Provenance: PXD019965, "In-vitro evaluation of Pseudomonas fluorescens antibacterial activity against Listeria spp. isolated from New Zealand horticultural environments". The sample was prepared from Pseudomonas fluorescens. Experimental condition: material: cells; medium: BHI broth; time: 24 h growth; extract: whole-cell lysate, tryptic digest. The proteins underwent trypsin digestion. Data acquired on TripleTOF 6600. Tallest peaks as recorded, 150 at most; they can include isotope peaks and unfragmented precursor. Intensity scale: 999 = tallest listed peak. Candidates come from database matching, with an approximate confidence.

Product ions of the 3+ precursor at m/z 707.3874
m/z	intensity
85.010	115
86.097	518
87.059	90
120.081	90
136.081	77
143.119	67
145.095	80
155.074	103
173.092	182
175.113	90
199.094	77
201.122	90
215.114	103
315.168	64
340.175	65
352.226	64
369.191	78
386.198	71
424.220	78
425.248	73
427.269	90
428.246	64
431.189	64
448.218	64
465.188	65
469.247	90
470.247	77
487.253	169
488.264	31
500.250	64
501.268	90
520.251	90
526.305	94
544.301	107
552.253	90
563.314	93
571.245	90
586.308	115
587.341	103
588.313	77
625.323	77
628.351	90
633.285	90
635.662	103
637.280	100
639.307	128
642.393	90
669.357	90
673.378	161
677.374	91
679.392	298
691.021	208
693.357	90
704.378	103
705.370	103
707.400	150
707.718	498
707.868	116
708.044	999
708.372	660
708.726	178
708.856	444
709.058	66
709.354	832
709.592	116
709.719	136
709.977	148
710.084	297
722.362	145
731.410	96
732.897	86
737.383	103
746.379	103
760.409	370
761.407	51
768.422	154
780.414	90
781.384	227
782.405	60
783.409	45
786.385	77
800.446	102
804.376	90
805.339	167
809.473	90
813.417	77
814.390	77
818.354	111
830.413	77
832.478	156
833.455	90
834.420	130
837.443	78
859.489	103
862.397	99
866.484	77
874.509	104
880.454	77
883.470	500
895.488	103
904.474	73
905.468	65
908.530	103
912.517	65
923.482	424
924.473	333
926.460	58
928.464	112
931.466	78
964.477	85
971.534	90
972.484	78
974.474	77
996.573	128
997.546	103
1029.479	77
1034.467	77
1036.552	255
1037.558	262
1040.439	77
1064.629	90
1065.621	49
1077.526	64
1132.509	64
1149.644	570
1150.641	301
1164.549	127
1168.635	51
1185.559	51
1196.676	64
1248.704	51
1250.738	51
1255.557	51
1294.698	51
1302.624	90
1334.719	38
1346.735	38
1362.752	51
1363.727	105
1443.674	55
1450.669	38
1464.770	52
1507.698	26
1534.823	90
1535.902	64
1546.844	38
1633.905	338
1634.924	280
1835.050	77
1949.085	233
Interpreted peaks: 526.305 = y4, 673.378 = y5 +F, 760.409 = y6 +S, 923.482 = y7 +Y, 1036.552 = y8 +L, 1149.644 = y9 +L, 1248.704 = y10 +V, 1362.752 = y11 +N, 1534.823 = y13 +AT, 1633.905 = y14 +V, 173.092 = b2 +TA, 487.253 = b5 +NSL, 586.308 = b6 +V, 971.534 = b10, 469.247 = b5-H2O, 145.095 = a2, 315.168 = NSL internal, 86.097 = immonium L/I, 120.081 = immonium F, 761.407 = y6 iso1, 1037.558 = y8 iso1, 1150.641 = y9 iso1
Peptide candidates: {"TANSLVATNVLLYSFTHLR": "99%"}
Elemental formula: C96H154N26O28 | Calculated monoisotopic mass: 2119.1426 Da | Explained intensity: 22%